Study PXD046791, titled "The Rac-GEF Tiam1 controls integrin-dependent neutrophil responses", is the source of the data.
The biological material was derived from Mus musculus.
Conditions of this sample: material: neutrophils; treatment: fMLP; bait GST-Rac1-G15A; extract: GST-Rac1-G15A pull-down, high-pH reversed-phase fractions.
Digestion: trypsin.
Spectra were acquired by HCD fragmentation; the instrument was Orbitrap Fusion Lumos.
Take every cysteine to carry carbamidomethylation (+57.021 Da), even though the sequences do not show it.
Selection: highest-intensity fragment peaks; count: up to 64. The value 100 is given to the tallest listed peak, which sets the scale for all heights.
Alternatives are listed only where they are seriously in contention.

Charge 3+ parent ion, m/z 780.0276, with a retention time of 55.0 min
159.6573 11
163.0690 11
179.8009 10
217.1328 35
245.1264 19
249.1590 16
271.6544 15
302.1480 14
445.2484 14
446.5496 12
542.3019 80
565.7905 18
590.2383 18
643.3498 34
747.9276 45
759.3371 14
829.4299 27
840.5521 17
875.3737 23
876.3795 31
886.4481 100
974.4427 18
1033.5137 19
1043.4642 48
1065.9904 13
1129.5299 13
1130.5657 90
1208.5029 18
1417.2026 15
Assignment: LPAEYEDGVSM(ox)PFGWTPGVNR [good, 90%]
Modifications: oxidation on M11; Formula: C105H152N26O33S; Precursor error: -5.4 ppm; Explained intensity: 74%; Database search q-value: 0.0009; Protein match: Myeloperoxidase (Mpo, P11247); Location: 173-193; Taxon: Mus musculus; Observed mass: 2337.061 Da; Cleavage: one end was not made by the enzyme; Order not fixed by the main ion series: L1-G8, S10-M11, G18-R21
Peak identities: {"445.2484": "y4", "542.3019": "y5", "271.6544": "y5++", "643.3498": "y6", "829.4299": "y7", "886.4481": "y8", "1033.5137": "y9", "1130.5657": "y10", "565.7905": "y10++", "875.3737": "b8", "974.4427": "b9", "1208.5029": "b11", "1043.4642": "b10-H2O", "217.1328": "internal PF-CO", "245.1264": "internal PF", "302.1480": "internal PFG", "590.2383": "internal PAEYE"}